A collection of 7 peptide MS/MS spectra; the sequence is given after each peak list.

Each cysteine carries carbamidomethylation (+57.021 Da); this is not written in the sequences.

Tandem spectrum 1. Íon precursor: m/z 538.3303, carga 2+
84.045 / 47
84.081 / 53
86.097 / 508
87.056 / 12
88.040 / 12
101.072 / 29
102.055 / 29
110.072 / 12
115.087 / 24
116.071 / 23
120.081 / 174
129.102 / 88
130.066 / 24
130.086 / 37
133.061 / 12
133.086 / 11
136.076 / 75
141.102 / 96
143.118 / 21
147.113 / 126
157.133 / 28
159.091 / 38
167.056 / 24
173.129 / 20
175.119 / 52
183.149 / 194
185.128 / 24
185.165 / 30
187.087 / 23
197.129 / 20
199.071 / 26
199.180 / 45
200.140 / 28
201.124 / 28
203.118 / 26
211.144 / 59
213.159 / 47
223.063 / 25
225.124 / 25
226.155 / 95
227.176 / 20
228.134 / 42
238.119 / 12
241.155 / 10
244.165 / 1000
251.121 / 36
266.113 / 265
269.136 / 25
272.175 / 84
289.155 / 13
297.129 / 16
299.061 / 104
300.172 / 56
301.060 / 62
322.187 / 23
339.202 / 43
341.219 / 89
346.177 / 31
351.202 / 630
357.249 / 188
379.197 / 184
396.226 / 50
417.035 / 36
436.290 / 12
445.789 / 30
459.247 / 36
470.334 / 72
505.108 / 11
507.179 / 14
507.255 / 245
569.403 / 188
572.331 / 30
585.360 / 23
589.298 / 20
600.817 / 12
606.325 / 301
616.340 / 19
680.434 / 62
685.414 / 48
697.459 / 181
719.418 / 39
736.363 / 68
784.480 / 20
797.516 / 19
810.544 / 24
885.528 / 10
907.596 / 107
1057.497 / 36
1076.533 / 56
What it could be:
* [-17.0265]-QGPIQVIIPK (99%)
Peaks accounted for:
84.045: a1
84.081: imm. K-NH3
86.097: imm. L/I
101.072: imm. Q
129.102: y1-H2O
130.086: y1-NH3
147.113: y1
183.149: int(PI-CO)
185.165: int(VI-CO)
199.180: int(II-CO)
200.140: int(QV-CO)
211.144: int(PI)
213.159: int(VI)
226.155: y2-H2O
227.176: int(II)
228.134: int(QV)
238.119: a3
244.165: y2
266.113: b3
339.202: int(PIQ)
341.219: int(IQV)
351.202: a4
357.249: y3
379.197: b4
396.226: int(GPIQ)
445.789: y8-NH3++
470.334: y4
507.255: b5
569.403: y5
589.298: b6-NH3
606.325: b6
680.434: y6-NH3
697.459: y6
810.544: y7
907.596: y8

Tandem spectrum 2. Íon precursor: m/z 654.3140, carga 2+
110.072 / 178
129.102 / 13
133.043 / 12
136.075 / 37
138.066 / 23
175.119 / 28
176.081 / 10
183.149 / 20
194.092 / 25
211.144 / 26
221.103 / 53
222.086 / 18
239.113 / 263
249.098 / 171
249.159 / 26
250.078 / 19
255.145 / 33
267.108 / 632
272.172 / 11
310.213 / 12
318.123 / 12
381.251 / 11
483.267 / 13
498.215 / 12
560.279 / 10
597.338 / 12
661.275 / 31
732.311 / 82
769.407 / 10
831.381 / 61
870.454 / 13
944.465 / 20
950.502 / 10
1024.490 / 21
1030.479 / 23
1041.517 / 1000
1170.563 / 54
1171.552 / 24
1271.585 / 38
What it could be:
* HEPLVAYYCR (99%)
Peaks accounted for:
110.072: imm. H
133.043: imm. C(cam)
136.075: imm. Y
175.119: y1
183.149: int(PL-CO)
211.144: int(PL)
239.113: a2
249.098: b2-H2O
267.108: b2
310.213: int(PLV)
318.123: y2-NH3
381.251: int(PLVA)
498.215: y3
661.275: y4
732.311: y5
831.381: y6
944.465: y7
1024.490: y8-NH3
1041.517: y8
1170.563: y9

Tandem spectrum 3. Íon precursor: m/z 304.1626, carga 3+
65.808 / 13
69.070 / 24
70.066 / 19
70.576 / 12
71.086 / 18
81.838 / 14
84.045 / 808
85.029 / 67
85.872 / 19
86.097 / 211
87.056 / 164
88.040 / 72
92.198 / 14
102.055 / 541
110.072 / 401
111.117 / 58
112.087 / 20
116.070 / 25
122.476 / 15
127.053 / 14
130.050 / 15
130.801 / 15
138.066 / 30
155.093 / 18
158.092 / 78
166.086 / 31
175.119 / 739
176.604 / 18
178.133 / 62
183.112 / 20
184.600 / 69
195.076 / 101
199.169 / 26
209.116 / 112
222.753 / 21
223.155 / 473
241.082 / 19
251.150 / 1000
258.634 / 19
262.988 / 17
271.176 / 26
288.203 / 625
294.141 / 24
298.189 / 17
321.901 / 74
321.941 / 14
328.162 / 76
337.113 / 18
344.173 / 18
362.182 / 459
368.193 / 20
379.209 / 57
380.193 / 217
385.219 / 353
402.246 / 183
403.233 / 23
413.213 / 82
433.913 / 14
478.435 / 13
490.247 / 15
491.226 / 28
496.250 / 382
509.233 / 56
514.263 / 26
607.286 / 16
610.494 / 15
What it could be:
* HLEENLR (98%)
Peaks accounted for:
84.045: imm. E-H2O
86.097: imm. L/I
87.056: imm. N
102.055: imm. E
110.072: imm. H
112.087: imm. R-NH3
158.092: y1-NH3
175.119: y1
223.155: a2
251.150: b2
271.176: y2-NH3
288.203: y2
362.182: b3-H2O
380.193: b3
385.219: y3-NH3
402.246: y3
491.226: b4-H2O
509.233: b4
514.263: y4-NH3

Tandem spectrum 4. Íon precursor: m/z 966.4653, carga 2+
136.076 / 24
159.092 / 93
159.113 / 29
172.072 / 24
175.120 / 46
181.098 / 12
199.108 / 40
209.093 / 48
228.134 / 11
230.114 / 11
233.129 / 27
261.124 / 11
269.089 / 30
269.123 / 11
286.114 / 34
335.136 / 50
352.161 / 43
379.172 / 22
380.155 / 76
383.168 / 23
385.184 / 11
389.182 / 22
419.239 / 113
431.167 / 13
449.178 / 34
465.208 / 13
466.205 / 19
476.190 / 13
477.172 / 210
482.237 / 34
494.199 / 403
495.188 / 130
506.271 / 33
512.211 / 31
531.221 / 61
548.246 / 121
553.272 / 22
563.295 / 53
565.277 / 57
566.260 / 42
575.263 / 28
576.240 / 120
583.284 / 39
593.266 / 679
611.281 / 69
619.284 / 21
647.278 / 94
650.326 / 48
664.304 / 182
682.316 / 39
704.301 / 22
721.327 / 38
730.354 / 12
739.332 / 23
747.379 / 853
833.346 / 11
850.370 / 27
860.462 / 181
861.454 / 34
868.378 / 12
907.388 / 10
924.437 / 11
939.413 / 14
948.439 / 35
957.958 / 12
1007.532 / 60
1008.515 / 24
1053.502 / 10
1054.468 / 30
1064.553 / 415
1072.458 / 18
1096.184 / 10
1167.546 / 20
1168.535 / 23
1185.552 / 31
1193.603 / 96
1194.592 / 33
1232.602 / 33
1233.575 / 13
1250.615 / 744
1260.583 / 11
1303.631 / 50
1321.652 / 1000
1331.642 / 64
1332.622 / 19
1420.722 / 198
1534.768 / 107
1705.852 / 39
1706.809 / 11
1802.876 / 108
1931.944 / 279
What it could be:
* EPGNNVAGEGFLPSGSPFR (99%)
Peaks accounted for:
172.072: int(GN)
175.120: y1
199.108: a2
209.093: b2-H2O
228.134: int(VAG)
269.123: int(PGN)
286.114: int(GNN)
380.155: b4-H2O
383.168: int(PGNN)
385.184: int(GNNV)
389.182: int(GSPF)
419.239: y3
482.237: int(PGNNV)
494.199: b5-H2O
495.188: b5-NH3
506.271: y4
512.211: b5
553.272: int(PGNNVA)
563.295: y5
583.284: a6
593.266: b6-H2O
611.281: b6
650.326: y6
664.304: b7-H2O
682.316: b7
721.327: b8-H2O
730.354: y7-NH3
739.332: b8
747.379: y7
850.370: b9-H2O
860.462: y8
868.378: b9
907.388: b10-H2O
957.958: precursor-NH3++
1007.532: y9
1054.468: b11-H2O
1064.553: y10
1072.458: b11
1167.546: b12-H2O
1168.535: b12-NH3
1185.552: b12
1193.603: y11
1232.602: y12-H2O
1250.615: y12
1303.631: y13-H2O
1321.652: y13
1420.722: y14
1534.768: y15
1802.876: y18

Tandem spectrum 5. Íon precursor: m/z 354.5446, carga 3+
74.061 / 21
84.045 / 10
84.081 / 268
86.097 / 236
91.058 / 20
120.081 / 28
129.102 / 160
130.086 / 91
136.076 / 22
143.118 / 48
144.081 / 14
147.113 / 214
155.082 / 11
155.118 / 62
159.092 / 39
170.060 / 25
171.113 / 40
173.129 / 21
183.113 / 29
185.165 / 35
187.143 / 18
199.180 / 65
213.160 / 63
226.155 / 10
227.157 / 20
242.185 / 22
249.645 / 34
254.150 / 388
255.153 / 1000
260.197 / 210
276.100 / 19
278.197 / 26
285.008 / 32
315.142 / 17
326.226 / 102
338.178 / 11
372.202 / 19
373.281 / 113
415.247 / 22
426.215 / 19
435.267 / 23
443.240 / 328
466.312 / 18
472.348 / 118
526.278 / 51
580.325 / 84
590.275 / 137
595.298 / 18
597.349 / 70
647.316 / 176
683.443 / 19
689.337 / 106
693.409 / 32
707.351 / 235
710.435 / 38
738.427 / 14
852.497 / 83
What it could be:
* KWGAM[+15.9949]VIIK (99%)
Peaks accounted for:
74.061: y1++
84.081: imm. K-NH3
86.097: imm. L/I
129.102: y1-H2O
130.086: y1-NH3
147.113: y1
159.092: imm. W
187.143: y3++
242.185: y2-H2O
260.197: y2
276.100: int(GAM[+15.9949])
315.142: int(WGA)
372.202: b3
373.281: y3
415.247: a4
426.215: b4-NH3
443.240: b4
472.348: y4
526.278: b5-CH4SO
590.275: b5
683.443: y7-CH4SO
689.337: b6
738.427: b7-CH4SO

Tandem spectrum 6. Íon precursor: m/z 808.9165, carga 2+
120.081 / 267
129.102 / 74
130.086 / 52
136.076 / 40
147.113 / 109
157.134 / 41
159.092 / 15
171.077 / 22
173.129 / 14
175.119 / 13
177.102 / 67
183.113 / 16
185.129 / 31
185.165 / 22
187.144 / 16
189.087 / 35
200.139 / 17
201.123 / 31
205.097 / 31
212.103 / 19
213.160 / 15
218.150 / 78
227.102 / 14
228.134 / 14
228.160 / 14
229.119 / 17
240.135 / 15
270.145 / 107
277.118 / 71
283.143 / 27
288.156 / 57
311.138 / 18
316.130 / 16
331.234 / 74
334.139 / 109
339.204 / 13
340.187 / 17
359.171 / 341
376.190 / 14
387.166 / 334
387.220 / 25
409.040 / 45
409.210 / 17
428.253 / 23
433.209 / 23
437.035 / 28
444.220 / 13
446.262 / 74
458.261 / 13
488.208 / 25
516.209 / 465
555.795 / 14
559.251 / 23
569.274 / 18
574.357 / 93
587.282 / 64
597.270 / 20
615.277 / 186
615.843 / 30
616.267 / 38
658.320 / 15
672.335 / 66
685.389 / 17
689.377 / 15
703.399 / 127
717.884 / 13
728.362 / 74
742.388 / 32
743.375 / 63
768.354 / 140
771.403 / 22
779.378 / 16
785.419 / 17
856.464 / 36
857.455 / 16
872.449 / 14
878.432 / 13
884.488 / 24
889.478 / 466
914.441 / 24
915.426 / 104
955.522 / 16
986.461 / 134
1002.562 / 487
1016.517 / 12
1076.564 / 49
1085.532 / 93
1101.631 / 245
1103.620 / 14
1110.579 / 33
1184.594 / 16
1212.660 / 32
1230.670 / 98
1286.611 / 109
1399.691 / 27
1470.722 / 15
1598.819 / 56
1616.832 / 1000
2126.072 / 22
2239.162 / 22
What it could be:
* [-17.0265]-QAGFEVIWEKDLAK (99%)
Peaks accounted for:
120.081: imm. F
129.102: y1-H2O
130.086: y1-NH3
147.113: y1
157.134: int(LA-CO)
159.092: imm. W
177.102: int(GF-CO)
185.129: int(LA)
185.165: int(VI-CO)
200.139: y2-H2O
201.123: y2-NH3
205.097: int(GF)
212.103: a3
213.160: int(VI)
218.150: y2
229.119: int(EV)
277.118: int(FE)
316.130: int(WE)
331.234: y3
334.139: int(GFE)
359.171: a4
376.190: int(FEV)
387.166: b4
428.253: y4-H2O
433.209: int(GFEV)
446.262: y4
516.209: b5
559.251: int(WEKD)
574.357: y5
587.282: a6
597.270: b6-H2O
615.277: b6
615.843: y10++
685.389: y6-H2O
689.377: y11++
703.399: y6
717.884: y12++
728.362: b7
872.449: y7-NH3
889.478: y7
914.441: b8
1002.562: y8
1101.631: y9
1212.660: y10-H2O
1230.670: y10
1286.611: b11
1399.691: b12
1470.722: b13
1616.832: precursor

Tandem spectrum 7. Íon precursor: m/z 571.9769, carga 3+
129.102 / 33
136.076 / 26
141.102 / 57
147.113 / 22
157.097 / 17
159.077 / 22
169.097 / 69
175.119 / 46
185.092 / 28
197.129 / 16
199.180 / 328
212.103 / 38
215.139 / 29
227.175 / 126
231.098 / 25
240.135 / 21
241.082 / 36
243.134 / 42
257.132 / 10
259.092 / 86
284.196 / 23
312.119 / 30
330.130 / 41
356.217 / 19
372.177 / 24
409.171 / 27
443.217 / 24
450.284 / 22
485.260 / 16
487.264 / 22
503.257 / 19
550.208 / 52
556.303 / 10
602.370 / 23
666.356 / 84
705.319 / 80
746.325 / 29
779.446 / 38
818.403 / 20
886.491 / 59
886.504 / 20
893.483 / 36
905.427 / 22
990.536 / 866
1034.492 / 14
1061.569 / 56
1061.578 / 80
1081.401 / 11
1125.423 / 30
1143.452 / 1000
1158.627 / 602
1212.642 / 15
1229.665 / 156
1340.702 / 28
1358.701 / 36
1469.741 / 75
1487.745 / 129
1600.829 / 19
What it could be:
* IIEEAPAPNISEKFR (99%)
Peaks accounted for:
141.102: int(AP-CO)
169.097: int(AP)
175.119: y1
199.180: a2
212.103: int(PN)
215.139: int(IE-CO)
227.175: b2
231.098: int(EE-CO)
240.135: int(APA)
241.082: int(EE-H2O)
243.134: int(IE)
259.092: int(EE)
312.119: int(EEA-H2O)
330.130: int(EEA)
356.217: b3
372.177: int(IEE)
443.217: int(IEEA)
450.284: y3
485.260: b4
487.264: y8-NH3++
556.303: b5
666.356: y5
779.446: y6
893.483: y7
990.536: y8
1061.578: y9
1158.627: y10
1212.642: y11-NH3
1229.665: y11
1340.702: y12-H2O
1358.701: y12
1469.741: y13-H2O
1487.745: y13
1600.829: y14

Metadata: Organism of origin: Arabidopsis thaliana. Proximity labeling (TurboID) was used to identify proteins near the glutaredoxin-like protein ROXY9/CEPD in Arabidopsis roots, to understand how CEPDs activate nitrogen starvation response genes through TGA1/TGA4 transcription factors. Roots from UBQ10:HA2-TurboID-ROXY9 lines (cepd quadruple mutant background) and a UBQ10:HA2-TurboID control line, grown under full-nutrition or full-to-low nitrogen transfer regimes, were biotin-labeled in 4 independent experiments. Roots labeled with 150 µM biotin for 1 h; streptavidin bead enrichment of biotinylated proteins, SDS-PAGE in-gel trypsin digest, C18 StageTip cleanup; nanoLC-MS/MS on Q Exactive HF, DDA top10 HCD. The proteins were cleaved with trypsin. Instrument for these spectra: Q Exactive HF. Fragment peaks have been charge-reduced to 1+ wherever their charge could be determined.